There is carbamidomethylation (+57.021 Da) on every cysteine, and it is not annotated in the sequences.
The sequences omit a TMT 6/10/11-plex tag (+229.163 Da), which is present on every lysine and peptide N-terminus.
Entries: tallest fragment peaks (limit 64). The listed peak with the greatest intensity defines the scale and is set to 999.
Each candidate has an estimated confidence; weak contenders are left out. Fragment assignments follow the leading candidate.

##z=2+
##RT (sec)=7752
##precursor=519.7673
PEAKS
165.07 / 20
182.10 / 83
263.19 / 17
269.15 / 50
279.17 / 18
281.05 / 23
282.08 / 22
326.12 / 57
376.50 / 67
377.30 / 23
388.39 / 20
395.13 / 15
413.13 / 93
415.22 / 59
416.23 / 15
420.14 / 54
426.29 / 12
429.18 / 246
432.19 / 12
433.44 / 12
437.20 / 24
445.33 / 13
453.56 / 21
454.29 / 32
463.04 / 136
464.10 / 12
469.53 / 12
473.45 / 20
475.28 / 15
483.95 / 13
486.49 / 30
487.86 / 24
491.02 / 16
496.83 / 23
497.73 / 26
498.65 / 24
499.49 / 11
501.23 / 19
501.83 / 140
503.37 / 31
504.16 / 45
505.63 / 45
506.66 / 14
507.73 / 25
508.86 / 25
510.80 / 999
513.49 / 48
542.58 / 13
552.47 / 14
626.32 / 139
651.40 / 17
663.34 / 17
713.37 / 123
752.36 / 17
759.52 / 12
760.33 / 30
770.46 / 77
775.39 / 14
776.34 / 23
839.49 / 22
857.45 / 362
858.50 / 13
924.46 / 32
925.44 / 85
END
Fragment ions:
* 182.10 = y1 +Y
* 269.15 = y2 +S
* 326.12 = y3 +G
* 413.13 = y4 +S
* 626.32 = b4
* 713.37 = b5 +S
* 770.46 = b6 +G
* 857.45 = b7 +S
* 839.49 = b7-H2O
* 510.80 = p-H2O^2
* 858.50 = b7 M+1
Putative IDs:
* EGPLSGSY (confidence 99%)
Formula: C43[13C]4H72N9[15N]O16 | Mass error: -3.1 ppm | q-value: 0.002 | Protein's organism: Rattus norvegicus | Order not shown by the fragments: E1-L4

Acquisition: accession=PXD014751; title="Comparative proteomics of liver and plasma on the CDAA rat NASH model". The sample originates from Rattus norvegicus. Recorded for this sample: strain: Han Wistar (RjHan:WI); time: 12 weeks on diet; diet: CDAA and CSAA animals mixed in one TMT plex. The digest was prepared with trypsin. The measurements used Orbitrap Fusion Lumos as the mass spectrometer and CID for fragmentation. Expect fragment mass errors of up to 0.5 m/z.